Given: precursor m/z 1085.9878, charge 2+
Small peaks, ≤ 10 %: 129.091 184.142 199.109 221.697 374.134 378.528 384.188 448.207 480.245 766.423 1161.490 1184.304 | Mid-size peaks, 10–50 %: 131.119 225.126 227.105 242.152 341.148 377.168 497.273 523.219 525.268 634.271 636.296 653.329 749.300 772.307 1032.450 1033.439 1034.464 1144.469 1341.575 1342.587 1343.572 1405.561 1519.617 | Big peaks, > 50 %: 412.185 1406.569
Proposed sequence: LQPENAIPM(ox)EPWN(deam)GEADDK [fairly high]
Mods: oxidation on M9 and deamidation on N13 | Elemental formula: C93H139N23O35S | Intensity explained: 54% | Bonds covered: 8 of 18 | Species: Saccharomyces cerevisiae | Neutral mass: 2169.961 Da | Order taken from the database: L1-Q2, P3-A6, P8-M9, E10-W12, G14-E15, D17-K19
Marked peaks: 225.126: b2-17, 242.152: b2, 341.148: int. PEN, 377.168: y3, 412.185: int. PENA, 448.207: y4, 525.268: int. PENAI, 634.271: y6, 636.296: b6-17, 653.329: b6, 749.300: y7, 766.423: b7, 772.307: int. PM(ox)EPWN(deam), 1161.490: y10, 1341.575: y12-64, 1342.587: y12-64 M+1, 1405.561: y12

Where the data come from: Sample origin: Saccharomyces cerevisiae. Enzymatic digestion was performed using trypsin. For these spectra the fragmentation method was HCD.